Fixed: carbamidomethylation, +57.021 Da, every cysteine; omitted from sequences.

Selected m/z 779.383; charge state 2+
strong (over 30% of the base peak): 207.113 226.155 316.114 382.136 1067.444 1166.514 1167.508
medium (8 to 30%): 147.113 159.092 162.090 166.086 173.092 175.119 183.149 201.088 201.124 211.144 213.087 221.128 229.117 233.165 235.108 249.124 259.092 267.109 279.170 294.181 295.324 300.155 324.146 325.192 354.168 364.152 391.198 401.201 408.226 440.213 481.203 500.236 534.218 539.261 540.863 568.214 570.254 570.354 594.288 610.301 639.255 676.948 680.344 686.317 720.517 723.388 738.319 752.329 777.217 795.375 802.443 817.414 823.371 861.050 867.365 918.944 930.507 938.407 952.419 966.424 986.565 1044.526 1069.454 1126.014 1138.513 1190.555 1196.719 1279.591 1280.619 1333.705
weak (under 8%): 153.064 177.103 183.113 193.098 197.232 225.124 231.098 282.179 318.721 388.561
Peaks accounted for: y(1) +F = 166.086 | y(2) +I = 279.170 | b(2) +AE = 201.088 | b(3) +D = 316.114 | b(5) +IA = 500.236 | b(6) +W = 686.317 | b(7) +H = 823.371 | b(8) +E = 952.419 | b(9) +D = 1067.444 | b(9)++ = 534.218 | b(10) +V = 1166.514 | b(11) +I = 1279.591 | a(2) = 173.092 | a(7) = 795.375 | a(10) = 1138.513 | internal DIA = 300.155 | internal HED = 382.136 | internal HEDV = 481.203 | internal WHED = 568.214 | imm(W) = 159.092 | b(10) iso1 = 1167.508
Proposed sequence: AEDIAWHEDVIIF
How sure: confident
Competing matches: nothing close
PTMs: none | Formula: C73H104N16O22 | Monoisotopic mass: 1556.7511 Da | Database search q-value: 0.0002 | Source protein: Saccharolysin (MMYC01_204941, A0A175W1E2) | Location: 414-426 | Species: Madurella mycetomatis | Observed mass: 1556.751 Da | Specificity: one end was not made by the enzyme | Order not shown by the fragments: A1-E2, I4-A5

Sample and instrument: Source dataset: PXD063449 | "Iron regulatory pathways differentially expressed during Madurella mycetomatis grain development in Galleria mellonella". The material is from Madurella mycetomatis. Sample details: strain: MM55; material: mycelia; treatment: iron limitation; time: 7 days; medium: iron-deplete yeast nitrogen base with glucose and glutamine, pH 6.5; extract: SDS lysate, FASP tryptic digest. The protease here was trypsin. Which instrument and fragmentation? Q Exactive and HCD.